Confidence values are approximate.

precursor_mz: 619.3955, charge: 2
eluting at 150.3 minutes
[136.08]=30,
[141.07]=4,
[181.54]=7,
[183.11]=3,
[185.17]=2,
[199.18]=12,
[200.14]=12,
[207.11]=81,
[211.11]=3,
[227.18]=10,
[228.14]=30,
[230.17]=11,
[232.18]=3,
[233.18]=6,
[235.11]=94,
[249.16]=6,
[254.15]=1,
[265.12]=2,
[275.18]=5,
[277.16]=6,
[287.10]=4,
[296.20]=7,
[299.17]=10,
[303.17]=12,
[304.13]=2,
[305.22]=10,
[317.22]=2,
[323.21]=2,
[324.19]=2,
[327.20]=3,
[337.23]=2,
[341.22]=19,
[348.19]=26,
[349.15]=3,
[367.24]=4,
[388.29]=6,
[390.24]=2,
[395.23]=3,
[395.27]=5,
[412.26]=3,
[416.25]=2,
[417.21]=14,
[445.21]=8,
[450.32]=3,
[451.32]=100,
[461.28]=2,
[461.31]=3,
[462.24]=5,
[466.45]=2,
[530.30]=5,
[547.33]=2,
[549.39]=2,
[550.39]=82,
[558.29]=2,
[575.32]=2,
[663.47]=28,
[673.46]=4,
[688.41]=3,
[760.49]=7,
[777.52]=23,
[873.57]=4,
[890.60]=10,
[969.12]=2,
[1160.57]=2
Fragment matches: y1 +K[+304.2071] at 451.32, y2 +V at 550.39, y3 +L at 663.47, y4 +N at 777.52, y5 +L at 890.60, b2 +AY at 235.11, b3 +I at 348.19, b4 +L at 461.28, b5 +N at 575.32, b6 +L at 688.41, y4-NH3 at 760.49, y5-NH3 at 873.57, b5-NH3 at 558.29, a2 at 207.11, a5 at 547.33, internal IL-CO at 199.18, internal LN-CO at 200.14, internal IL at 227.18, internal LN at 228.14, internal YI-CO at 249.16, internal YI at 277.16, internal NLV at 327.20, internal ILN at 341.22, internal YIL at 390.24, imm. Y at 136.08, tag ion at 305.22
Sequence: AYILNLVK[+304.2071], firm
Modifications: a TMTpro tag on K8 | Formula: C53[13C]7H101N11[15N]2O14 | Matched intensity: 79% | Bonds covered: 6 of 7 | From protein: T-complex protein 1 subunit delta (Cct4, P80315) | Organism: Mus musculus | Observed mass: 1236.776 Da | Order not fixed by the main ion series: A1-Y2

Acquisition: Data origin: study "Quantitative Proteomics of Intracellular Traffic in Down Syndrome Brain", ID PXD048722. organism=Mus musculus. Sample conditions: strain: Ts65Dn x B6C3F1 offspring; material: cerebral cortex synaptic fraction; extract: Triton-insoluble synaptic fraction. The sample was digested using trypsin. The mass spectrometer was Orbitrap Fusion.